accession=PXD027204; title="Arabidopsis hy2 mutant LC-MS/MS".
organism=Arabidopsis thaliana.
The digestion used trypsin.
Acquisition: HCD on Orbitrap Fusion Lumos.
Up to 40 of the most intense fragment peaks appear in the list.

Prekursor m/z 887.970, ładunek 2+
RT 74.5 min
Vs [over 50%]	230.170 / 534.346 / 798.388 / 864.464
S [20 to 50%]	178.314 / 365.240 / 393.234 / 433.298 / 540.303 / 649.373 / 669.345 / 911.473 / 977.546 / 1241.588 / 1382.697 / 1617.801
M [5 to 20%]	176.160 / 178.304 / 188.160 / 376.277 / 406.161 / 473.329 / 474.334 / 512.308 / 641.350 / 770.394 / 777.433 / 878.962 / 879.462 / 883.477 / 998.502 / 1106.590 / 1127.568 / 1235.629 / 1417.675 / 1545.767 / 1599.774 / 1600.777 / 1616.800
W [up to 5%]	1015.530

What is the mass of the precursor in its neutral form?
The m/z less the proton mass (1.00728), all multiplied by 2, is 1773.925 Da.

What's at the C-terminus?
That is lysine (K).

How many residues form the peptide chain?
It contains 11 residues.

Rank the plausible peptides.
1. [TMT6plex]-YFEEISQDTGK[TMT6plex]: confident

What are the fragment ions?
mz,ion
230.170,whole tag
365.240,a1
376.277,y1
393.234,b1
406.161,int(FEE)
433.298,y2
512.308,a2
534.346,y3
540.303,b2
641.350,a3
649.373,y4
669.345,b3
770.394,a4
777.433,y5
798.388,b4
864.464,y6
878.962,p-H2O^2
879.462,p-NH3^2
883.477,a5
911.473,b5
977.546,y7
998.502,b6
1106.590,y8
1235.629,y9
1241.588,b8
1382.697,y10

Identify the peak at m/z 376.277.
The ion y1 accounts for m/z 376.277: the last residue (K), charge 1+.

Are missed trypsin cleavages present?
The peptide contains none.

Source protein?
Eukaryotic peptide chain release factor subunit 1-1 (ERF1-1, Q39097), residues 291 to 301; the same sequence is also encoded elsewhere (other genes: 3).

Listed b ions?
b1, b2, b3, b4, b5, b6 and b8.